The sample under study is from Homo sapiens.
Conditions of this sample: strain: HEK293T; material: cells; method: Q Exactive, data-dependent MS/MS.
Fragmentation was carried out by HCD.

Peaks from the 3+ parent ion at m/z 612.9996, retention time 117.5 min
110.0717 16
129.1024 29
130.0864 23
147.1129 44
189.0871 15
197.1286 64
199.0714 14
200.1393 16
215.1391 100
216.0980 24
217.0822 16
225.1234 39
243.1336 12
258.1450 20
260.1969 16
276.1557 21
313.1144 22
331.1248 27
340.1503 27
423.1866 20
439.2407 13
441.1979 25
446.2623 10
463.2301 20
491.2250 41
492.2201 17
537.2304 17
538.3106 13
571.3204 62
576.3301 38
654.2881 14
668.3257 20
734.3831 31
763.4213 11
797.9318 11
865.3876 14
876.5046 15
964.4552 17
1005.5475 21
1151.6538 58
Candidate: ELDTNLPANRVPAGLEK
ID confidence: fairly confident
PTMs: none
Molecular formula: C79H133N23O27
Monoisotopic mass: 1835.9741 Da
Precursor error: +1.5 ppm
Measured neutral mass: 1835.977 Da
Residues the ladder does not order: E1-L2, D3-L6, P7-A13, G14-L15
Explained peaks: y1-H2O 129.1024, y1-NH3 130.0864, y1 147.1129, int. DT-CO 189.0871, int. VP 197.1286, int. DT-H2O 199.0714, a2 215.1391, int. TN 216.0980, int. DT 217.0822, b2-H2O 225.1234, b2 243.1336, y2-H2O 258.1450, y2 276.1557, int. DTN-H2O 313.1144, int. DTN 331.1248, b3-H2O 340.1503, int. PANR 439.2407, b4-H2O 441.1979, y4 446.2623, int. PANRV 538.3106, y11++ 576.3301, b6-H2O 668.3257, y15++ 797.9318, y11 1151.6538